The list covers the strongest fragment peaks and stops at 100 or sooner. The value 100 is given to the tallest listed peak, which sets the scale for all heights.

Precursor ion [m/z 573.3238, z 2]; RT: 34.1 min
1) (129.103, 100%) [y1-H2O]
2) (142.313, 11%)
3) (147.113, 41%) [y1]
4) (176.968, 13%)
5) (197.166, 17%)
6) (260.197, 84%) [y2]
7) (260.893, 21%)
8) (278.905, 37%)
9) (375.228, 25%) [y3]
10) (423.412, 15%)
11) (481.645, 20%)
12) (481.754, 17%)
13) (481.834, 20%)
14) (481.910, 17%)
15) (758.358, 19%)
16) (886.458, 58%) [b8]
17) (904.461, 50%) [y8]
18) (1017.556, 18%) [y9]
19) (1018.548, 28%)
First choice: KLASELEN[Deamidated]LK
Match probability: 99%
Mods: deamidation on N8
Formula: C50H88N12O18
Calculated mass: 1144.6340 Da
Precursor error: -0.8 ppm
Matched intensity: 61%
Bonds covered: 5 of 9
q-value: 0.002

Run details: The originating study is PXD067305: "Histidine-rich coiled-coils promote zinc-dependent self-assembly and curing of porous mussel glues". Species sampled: Mytilus edulis. enzyme=trypsin. MS/MS acquired on Orbitrap Fusion.